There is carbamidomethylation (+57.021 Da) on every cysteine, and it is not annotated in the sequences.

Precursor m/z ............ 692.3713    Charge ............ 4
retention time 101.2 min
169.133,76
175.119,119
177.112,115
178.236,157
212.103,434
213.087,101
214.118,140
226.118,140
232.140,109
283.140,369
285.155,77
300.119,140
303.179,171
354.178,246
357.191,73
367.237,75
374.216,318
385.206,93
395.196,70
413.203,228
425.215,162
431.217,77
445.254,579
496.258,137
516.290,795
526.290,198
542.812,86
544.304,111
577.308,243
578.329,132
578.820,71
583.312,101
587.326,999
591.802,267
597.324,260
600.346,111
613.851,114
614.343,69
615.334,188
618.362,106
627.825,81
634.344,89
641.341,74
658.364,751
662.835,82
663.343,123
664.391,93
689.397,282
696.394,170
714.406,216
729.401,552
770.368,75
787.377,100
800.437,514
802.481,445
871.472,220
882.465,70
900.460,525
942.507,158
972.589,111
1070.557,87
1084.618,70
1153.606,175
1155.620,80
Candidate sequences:
  ETSLLAVPGALS(ph)PLAIPNAAAAAAAAAAGR (0.99)
Modifications: phosphorylation on S12
Molecular formula: C118H201N34O40P
Precursor mass error: +3.0 ppm
Bonds covered: 17 of 29
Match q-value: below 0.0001
Protein: Polypyrimidine tract-binding protein 2 (Ptbp2, Q91Z31)
Protein's organism: Mus musculus
Measured neutral mass: 2765.456 Da
Fragment assignments: 175.119: y1, 212.103: internal-PN, 213.087: b2-18, 214.118: internal-AAA, 226.118: internal-PGA, 232.140: y2, 283.140: internal-PNA, 285.155: internal-AAAA, 300.119: b3-18, 303.179: y3, 354.178: internal-PNAA, 357.191: y4-17, 374.216: y4, 413.203: b4-18, 425.215: internal-PNAAA, 431.217: b4, 445.254: y5, 516.290: y6, 526.290: b5-18, 544.304: b5, 577.308: y14^2, 587.326: y7, 597.324: b6-18, 615.334: b6, 641.341: y8-17, 658.364: y8, 696.394: b7-18, 714.406: b7, 729.401: y9, 800.437: y10, 871.472: y11, 942.507: y12, 1153.606: y14

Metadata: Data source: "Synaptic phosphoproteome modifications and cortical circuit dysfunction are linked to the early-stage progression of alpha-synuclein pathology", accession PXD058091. The sample material stems from Mus musculus. The sample: strain: C57; material: sensorimotor cortex homogenate; treatment: monomeric alpha-synuclein (control); time: 3 months post-injection; extract: phosphopeptide enrichment (PolyMAC). Proteins were cut into peptides with trypsin. The measurements used Orbitrap Fusion Lumos as the mass spectrometer and HCD for fragmentation.